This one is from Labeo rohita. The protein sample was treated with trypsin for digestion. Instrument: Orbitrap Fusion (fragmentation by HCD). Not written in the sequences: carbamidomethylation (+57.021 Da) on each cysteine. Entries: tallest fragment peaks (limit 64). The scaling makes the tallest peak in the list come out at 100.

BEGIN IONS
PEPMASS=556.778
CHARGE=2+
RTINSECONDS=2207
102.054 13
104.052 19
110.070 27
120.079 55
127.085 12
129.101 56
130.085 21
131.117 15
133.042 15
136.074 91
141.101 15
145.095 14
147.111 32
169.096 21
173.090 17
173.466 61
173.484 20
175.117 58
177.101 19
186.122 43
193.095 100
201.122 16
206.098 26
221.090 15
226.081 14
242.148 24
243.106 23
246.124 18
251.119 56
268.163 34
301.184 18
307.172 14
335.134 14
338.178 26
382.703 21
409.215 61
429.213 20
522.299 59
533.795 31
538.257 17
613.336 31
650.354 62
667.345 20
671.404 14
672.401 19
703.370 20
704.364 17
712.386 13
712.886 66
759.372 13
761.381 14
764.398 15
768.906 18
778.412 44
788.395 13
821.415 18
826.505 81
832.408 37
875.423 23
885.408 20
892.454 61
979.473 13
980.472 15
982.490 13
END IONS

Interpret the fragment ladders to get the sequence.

The precursor at m/z 556.778 with charge 2+ has a neutral mass of 1111.541 Da.

y ladder from the C-terminus, baseline water + proton = 19.018:
y1 175.117: +156.099 = R
y2 338.178: +163.061 = Y
y3 409.215: +71.037 = A
y4 522.299: +113.084 = L/I
y5 650.354: +128.055 = Q
y6 778.412: +128.058 = Q
y7 892.454: +114.042 = N
Remainder from the last y ion to MH+: 220.09 = a gap, perhaps G + Y

Start at 1.007 (a proton) and follow the b series from the N-terminus:
b2 221.090: +220.083 = a gap, perhaps G + Y
b3 335.134: +114.044 = N

Putting the steps together: [220.083 Da]NQQLAYR. This is not a full sequence. Mass does not tell L from I, so L stands for either.

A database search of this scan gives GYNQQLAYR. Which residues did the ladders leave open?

220.083 Da is GY, whose residues add up to 220.085.
Its calculated mass is 1111.541 Da, and the precursor gives 1111.541.

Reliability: 99%
Fragment annotation: 136.074 [immonium Y], 175.117 [y1], 193.095 [a2], 221.090 [b2], 335.134 [b3], 338.178 [y2], 409.215 [y3], 522.299 [y4], 650.354 [y5], 761.381 [y6-NH3], 778.412 [y6], 875.423 [y7-NH3], 892.454 [y7]